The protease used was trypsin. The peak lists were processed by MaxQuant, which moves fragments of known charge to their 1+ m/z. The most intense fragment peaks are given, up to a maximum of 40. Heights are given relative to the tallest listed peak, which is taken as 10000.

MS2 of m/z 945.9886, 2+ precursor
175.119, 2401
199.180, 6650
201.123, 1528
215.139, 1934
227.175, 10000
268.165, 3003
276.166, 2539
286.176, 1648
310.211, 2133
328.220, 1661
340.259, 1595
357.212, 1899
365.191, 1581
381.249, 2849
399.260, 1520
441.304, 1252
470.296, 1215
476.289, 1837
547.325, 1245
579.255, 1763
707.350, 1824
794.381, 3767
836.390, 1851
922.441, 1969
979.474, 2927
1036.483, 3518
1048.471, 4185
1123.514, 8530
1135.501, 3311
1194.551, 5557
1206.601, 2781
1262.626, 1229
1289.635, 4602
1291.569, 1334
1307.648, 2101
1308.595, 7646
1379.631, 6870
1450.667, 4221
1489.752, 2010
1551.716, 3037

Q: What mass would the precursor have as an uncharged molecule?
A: A neutral mass of 1889.963 Da follows from (m/z − 1.00728) × 2.

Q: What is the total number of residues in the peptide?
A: It has 18 residues.

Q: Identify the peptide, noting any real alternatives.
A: ILLTAANASNQSC[Carbamidomethyl]ASITR - firm

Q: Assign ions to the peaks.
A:
175.12	y1+
276.17	y2+
707.35	y6+
794.38	y7+
922.44	y8+
1036.48	y9+
1123.51	y10+
1194.55	y11+
1308.60	y12+
1379.63	y13+
1450.67	y14+
1551.72	y15+
227.18	b2+
340.26	b3+
441.30	b4+
1291.57	y12-NH3+
199.18	a2+
201.12	int. SI
215.14	int. LT
268.17	int. LTA-H2O
286.18	int. LTA
310.21	int. LLT-H2O
328.22	int. LLT
357.21	int. LTAA
399.26	int. LLTA

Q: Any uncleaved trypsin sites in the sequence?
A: None were missed.